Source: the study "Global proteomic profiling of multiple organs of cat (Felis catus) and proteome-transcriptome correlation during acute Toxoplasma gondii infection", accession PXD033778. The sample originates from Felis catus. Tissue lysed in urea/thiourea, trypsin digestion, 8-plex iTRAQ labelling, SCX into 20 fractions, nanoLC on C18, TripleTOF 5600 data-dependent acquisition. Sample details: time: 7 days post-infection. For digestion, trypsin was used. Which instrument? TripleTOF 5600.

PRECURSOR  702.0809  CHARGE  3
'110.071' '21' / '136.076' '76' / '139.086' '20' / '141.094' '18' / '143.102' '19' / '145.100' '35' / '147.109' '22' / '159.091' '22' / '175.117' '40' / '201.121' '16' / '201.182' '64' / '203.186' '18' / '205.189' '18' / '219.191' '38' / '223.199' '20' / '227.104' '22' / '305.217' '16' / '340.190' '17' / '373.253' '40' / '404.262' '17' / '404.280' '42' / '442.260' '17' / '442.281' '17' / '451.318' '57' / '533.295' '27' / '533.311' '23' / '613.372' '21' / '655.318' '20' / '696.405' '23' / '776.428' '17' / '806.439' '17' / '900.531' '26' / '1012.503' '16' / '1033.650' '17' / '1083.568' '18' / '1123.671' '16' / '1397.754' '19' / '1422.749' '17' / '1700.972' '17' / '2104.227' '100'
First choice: (itraq8)-VYEFLDK(itraq8)LDVVR - very likely
Formula: C84[13C]14H158N22[15N]2O26
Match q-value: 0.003
Species: Felis catus
Observed mass: 2103.221 Da
Stretches of unproven order: Y2-D6, K7-D9
Annotation: 175.12 y1; 373.25 y3; 1033.65 y6; 1700.97 y11; 404.28 b1; 696.41 prec-NH3^3; 136.08 Y immonium